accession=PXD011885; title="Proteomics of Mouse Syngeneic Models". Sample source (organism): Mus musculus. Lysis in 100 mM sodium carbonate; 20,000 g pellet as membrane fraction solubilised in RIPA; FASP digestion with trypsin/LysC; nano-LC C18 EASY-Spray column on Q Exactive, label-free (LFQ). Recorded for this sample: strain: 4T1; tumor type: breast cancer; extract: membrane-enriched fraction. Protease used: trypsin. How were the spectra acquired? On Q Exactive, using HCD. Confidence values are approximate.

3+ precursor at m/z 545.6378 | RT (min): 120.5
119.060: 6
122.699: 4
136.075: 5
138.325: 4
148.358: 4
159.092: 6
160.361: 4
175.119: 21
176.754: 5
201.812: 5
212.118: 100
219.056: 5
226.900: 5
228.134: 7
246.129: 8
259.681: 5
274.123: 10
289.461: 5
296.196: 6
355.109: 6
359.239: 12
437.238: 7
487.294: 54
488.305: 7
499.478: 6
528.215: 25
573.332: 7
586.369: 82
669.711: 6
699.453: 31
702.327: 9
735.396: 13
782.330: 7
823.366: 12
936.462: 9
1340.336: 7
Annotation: imm(Y) = 136.075, y1 = 175.119, int VQ = 228.134, a2 = 246.129, b2 = 274.123, y3 = 359.239, y4 = 487.294, y5 = 586.369, y6 = 699.453, b7 = 823.366, b8 = 936.462
Top candidate: LC[+57.0215]IYTGDLLVQALR
Confidence: 0.99
Alternatives: none in contention
Mods: carbamidomethylation on C2; Chemical formula: C73H123N19O21S; Precursor mass error: +3.3 ppm; Explained intensity: 49%; Bonds covered: 7 of 13; Taxon: Mus musculus; Measured neutral mass: 1633.892 Da; Order not fixed by the main ion series: L1-C2, I3-D7, A12-L13